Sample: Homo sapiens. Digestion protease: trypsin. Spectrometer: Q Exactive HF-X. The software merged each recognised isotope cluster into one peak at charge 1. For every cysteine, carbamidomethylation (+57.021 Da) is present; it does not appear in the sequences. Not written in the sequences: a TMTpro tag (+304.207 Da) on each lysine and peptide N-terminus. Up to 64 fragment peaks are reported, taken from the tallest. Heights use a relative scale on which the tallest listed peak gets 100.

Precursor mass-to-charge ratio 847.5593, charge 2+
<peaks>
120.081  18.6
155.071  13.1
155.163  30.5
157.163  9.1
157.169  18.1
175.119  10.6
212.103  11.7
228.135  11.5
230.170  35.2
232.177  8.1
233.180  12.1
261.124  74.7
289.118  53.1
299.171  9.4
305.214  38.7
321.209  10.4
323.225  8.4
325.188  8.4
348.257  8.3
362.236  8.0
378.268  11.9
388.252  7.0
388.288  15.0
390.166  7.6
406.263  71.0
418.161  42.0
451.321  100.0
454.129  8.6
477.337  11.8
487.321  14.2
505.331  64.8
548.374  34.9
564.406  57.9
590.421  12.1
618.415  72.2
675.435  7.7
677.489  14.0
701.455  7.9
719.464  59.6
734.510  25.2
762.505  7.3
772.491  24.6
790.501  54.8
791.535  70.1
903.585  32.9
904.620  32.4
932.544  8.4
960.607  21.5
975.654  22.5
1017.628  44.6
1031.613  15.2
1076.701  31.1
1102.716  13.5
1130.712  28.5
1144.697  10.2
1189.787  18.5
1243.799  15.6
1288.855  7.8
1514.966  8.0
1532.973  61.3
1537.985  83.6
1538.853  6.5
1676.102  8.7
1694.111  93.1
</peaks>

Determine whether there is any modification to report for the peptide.
Negative.

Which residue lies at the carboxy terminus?
Lysine [K].

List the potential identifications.
* TVLTALGGILK (99%)

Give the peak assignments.
451.321 = y1, 564.406 = y2, 677.489 = y3, 734.510 = y4, 791.535 = y5, 904.620 = y6, 975.654 = y7, 1076.701 = y8, 1189.787 = y9, 1288.855 = y10, 406.263 = b1, 505.331 = b2, 618.415 = b3, 719.464 = b4, 790.501 = b5, 903.585 = b6, 960.607 = b7, 1017.628 = b8, 1130.712 = b9, 1243.799 = b10, 487.321 = b2-H2O, 701.455 = b4-H2O, 772.491 = b5-H2O, 378.268 = a1, 477.337 = a2, 590.421 = a3, 762.505 = a5, 1102.716 = a9, 1694.111 = precursor, 228.135 = int LGG, 299.171 = int ALGG, 305.214 = intact tag

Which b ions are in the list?
b1, b2, b3, b4, b5, b6, b7, b8, b9 and b10.

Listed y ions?
y1, y2, y3, y4, y5, y6, y7, y8, y9 and y10.

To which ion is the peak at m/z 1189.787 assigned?
m/z 1189.787 represents y9, namely the last 9 residues (LTALGGILK), charge 1+.